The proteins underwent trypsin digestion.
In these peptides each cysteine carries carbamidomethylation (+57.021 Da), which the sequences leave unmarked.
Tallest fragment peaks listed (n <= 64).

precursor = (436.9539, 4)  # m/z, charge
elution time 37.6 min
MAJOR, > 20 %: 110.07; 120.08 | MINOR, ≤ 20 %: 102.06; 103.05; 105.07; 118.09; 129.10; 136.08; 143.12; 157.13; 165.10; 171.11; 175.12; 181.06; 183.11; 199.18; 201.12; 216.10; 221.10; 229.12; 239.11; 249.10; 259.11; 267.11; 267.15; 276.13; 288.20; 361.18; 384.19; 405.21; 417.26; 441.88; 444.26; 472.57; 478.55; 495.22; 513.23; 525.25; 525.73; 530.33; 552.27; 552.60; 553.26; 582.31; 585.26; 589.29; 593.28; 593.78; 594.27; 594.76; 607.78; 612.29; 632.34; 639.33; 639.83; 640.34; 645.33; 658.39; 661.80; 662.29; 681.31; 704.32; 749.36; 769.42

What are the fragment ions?
102.06,Imm-E
110.07,Imm-H
118.09,y1
120.08,Imm-F
229.12,y2-18
239.11,internal-EH-28
249.10,internal-EH-18
267.11,internal-EH
267.15,a2
276.13,internal-FQ
384.19,y3
495.22,y4-18
513.23,y4
593.28,y10^2
593.78,y10^2 13C
607.78,b10-18^2
612.29,y5
661.80,y11^2
681.31,b11^2
749.36,y6

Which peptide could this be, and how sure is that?
FFQHANHNHVEHEV
Chance of being right: 98%